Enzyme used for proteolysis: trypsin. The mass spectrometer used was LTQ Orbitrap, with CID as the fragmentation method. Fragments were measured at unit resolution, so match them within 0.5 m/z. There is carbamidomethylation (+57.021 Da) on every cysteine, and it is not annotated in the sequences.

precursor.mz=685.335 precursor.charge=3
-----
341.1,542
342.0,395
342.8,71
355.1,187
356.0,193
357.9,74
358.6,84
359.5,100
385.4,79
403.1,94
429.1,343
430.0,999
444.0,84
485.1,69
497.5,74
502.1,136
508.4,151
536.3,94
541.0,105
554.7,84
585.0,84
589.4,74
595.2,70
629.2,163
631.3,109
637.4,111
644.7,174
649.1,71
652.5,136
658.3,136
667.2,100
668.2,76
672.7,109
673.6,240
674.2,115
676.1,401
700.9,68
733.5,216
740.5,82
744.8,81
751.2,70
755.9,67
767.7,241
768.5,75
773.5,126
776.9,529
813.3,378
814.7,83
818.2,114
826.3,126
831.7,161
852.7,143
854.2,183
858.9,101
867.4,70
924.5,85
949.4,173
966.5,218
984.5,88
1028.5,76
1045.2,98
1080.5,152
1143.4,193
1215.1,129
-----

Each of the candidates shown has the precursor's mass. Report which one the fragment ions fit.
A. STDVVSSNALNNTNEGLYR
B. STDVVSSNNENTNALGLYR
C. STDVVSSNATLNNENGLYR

The answer is A, STDVVSSNALNNTNEGLYR. How many b and y ions does each candidate match? 14 for A, 8 for B and 9 for C.

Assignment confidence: confident
Annotation:
776.9,y14++
676.1,b7
966.5,y8
733.5,y13++
949.4,y8-NH3
1080.5,y9
508.4,y4
852.7,y7
502.1,b5
658.3,b7-H2O
652.5,b13++
826.3,y15++
637.4,y5
541.0,y9++
858.9,b17++
403.1,b4
589.4,b6
751.2,y6